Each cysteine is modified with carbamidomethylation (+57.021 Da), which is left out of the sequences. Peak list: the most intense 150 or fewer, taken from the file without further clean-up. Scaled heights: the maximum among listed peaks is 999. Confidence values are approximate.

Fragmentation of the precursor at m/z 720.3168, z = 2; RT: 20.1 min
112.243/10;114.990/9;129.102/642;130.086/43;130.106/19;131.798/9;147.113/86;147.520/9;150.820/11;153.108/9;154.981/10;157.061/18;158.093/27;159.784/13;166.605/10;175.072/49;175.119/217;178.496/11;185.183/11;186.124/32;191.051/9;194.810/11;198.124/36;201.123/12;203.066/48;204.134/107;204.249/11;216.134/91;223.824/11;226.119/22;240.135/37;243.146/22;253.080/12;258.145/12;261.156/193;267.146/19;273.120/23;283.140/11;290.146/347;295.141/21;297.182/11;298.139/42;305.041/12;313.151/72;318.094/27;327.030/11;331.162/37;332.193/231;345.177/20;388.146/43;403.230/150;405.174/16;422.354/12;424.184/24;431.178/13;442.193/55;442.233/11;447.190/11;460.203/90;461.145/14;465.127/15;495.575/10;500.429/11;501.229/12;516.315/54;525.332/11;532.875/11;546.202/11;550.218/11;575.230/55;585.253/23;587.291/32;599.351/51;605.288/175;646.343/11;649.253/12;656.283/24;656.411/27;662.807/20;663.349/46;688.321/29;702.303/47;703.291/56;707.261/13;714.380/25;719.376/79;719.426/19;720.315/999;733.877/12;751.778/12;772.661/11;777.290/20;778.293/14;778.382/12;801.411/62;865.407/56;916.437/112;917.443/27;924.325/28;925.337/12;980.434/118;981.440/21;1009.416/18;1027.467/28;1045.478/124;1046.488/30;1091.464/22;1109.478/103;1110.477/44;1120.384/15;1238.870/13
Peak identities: p++ 720.315, y1-H2O+ 129.102, y4+ 332.193, y3+ 261.156, y5+ 403.230, y11-CH4SO+ 1045.478, y10+ 980.434, y10-CH4SO+ 916.437, y2+ 204.134, y11+ 1109.478, b4+ 460.203, y1+ 147.113, b3-H2O+ 313.151, y9-CH4SO+ 801.411, y9+ 865.407, b5+ 575.230, b4-H2O+ 442.193, y6+ 516.315, y7-CH4SO+ 599.351, a2+ 175.072, b2+ 203.066, y7+ 663.349, y11+ isotope 1110.477, y1-NH3+ 130.086, b3+ 331.162, y2-H2O+ 186.124, y11-CH4SO+ isotope 1046.488, p-CH4SO++ 688.321, b8+ 924.325, y10-CH4SO+ isotope 917.443, int(DSD) 318.094, y8-CH4SO+ 714.380, y11-H2O+ 1091.464, y3-H2O+ 243.146, y10+ isotope 981.440, int(SKE) 345.177, b7+ 777.290, y13++ 662.807, y1-H2O+ isotope 130.106, int(DSDM[Oxidation]) 465.127, b7+ isotope 778.293, b8+ isotope 925.337, y8+ 778.382, int(DM[Oxidation]LA) 447.190
What it could be: {"DSKEDSDM[Oxidation]LAAGGK": "high, 99%"}
Modifications: oxidation on M8 | Chemical formula: C56H94N16O26S | Calculated mass: 1438.6246 Da | Precursor mass error: -3.8 ppm | Matched intensity: 67% | Species: Homo sapiens

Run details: The sample was obtained from Homo sapiens. Proteins were subjected to digestion with trypsin. Fragment ions were generated by HCD.